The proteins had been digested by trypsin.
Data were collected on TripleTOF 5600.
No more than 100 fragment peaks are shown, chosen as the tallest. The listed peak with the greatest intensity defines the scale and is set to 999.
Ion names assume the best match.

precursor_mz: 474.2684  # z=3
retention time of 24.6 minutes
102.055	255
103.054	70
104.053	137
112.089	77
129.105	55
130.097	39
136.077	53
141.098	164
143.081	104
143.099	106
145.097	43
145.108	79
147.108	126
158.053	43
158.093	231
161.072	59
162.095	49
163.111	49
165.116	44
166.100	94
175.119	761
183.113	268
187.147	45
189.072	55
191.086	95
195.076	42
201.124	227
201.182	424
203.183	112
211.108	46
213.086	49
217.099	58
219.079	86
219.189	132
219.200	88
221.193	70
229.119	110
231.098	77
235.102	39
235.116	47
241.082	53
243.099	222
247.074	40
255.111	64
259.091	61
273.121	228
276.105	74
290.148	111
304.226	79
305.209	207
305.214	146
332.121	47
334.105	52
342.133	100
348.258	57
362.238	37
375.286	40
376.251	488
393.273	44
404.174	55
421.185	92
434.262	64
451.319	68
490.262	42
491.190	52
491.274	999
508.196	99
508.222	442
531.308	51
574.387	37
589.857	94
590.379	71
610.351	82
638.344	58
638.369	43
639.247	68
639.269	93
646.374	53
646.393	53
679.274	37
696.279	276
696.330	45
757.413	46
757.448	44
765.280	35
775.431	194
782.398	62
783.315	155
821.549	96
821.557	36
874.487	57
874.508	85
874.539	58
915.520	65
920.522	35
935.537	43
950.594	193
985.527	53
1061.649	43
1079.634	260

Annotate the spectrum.
- y1 +R, 175.12
- y4 +TLK(+304.21), 821.55
- y5 +E, 950.59
- y6 +E, 1079.63
- y7^2 +V, 589.86
- b2 +(+42.01)-AE, 243.10
- y1-NH3, 158.09
- immonium E, 102.06
- whole tag, 305.21

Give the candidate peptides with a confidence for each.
{"(+42.01)-AEVEETLK(+304.21)R": 0.99}